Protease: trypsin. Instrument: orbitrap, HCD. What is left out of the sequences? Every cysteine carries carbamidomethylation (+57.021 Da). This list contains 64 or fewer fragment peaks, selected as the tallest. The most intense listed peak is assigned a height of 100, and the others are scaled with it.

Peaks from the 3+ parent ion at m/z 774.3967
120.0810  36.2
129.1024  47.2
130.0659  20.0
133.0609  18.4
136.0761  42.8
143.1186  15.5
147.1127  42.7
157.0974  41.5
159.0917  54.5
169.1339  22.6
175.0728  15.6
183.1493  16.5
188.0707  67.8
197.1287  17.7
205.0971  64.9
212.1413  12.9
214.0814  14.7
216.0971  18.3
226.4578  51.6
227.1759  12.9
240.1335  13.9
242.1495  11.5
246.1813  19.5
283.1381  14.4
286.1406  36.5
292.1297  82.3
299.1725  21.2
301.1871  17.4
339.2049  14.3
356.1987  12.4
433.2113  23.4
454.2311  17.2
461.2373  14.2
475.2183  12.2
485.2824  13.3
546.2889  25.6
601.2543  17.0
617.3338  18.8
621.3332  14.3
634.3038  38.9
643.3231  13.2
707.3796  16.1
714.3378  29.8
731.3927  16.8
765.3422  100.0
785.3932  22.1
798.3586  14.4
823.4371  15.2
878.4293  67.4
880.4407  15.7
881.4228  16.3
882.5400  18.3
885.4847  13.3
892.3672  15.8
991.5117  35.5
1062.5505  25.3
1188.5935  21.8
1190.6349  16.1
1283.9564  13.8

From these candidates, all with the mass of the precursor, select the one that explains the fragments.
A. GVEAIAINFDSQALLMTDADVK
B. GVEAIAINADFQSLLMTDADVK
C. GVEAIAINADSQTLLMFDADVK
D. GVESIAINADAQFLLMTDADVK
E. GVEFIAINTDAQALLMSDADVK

Answer: E (GVEFIAINTDAQALLMSDADVK).

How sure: 99%
Peak assignments: 765.3422 (y7) | 878.4293 (y8) | 129.1024 (a2) | 147.1127 (y1) | 157.0974 (b2) | 634.3038 (y6) | 286.1406 (b3) | 120.0810 (imm F) | 991.5117 (y9) | 546.2889 (b5) | 1062.5505 (y10) | 433.2113 (b4) | 299.1725 (internal AIN) | 246.1813 (y2) | 617.3338 (b6) | 461.2373 (internal EFIA)